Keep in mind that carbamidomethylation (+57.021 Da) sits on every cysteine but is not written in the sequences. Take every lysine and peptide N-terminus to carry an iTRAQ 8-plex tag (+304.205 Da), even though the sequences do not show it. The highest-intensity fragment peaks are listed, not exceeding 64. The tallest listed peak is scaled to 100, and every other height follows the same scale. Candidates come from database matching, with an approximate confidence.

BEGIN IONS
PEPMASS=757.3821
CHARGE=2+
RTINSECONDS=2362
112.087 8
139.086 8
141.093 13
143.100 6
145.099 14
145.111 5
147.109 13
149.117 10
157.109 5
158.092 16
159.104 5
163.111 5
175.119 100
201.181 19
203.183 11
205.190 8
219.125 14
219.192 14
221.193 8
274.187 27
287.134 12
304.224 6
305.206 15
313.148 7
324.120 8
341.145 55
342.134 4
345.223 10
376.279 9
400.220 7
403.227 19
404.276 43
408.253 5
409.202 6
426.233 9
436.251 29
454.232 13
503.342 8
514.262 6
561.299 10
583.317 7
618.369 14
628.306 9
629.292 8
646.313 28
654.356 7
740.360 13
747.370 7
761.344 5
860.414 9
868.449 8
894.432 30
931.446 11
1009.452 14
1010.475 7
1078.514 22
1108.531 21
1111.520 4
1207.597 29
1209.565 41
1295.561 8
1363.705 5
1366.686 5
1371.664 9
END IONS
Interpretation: MFAVDQDEVR
Chance of being right: 0.99
Chemical formula: C58[13C]7H104N17[15N]O21S
Calculated mass: 1512.7549 Da
Mass error: -3.5 ppm
Intensity explained: 36%
Backbone bonds with an ion: 8 of 9
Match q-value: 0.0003
Protein: Peptidase M3A/M3B catalytic domain-containing protein (C7M84_019277, A0A3R7PE80)
Species: Penaeus vannamei
Neutral mass: 1512.750 Da
Order not shown by the fragments: Q6-D7
Assignments: 112.09 [Imm-R-NH3]; 157.11 [y1-H2O]; 158.09 [y1-NH3]; 175.12 [y1]; 274.19 [y2]; 403.23 [y3]; 408.25 [a1]; 436.25 [b1]; 583.32 [b2]; 628.31 [y5-H2O]; 629.29 [y5-NH3]; 646.31 [y5]; 654.36 [b3]; 761.34 [y6]; 860.41 [y7]; 868.45 [b5]; 931.45 [y8]; 1078.51 [y9]; 1111.52 [b7]
Likely also present: VVDFGESEAVR, 2+, precursor 756.40. Ions: 345.22 [y3]; 561.30 [y5]; 894.43 [y8]; 1009.45 [y9]

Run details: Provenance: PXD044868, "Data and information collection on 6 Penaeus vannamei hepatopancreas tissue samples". Sampled organism(s): Penaeus vannamei. Sample conditions: material: hepatopancreas; treatment: white spot syndrome virus infection; time: 12 h post infection. Digestion protease: trypsin. Which instrument? Q Exactive HF.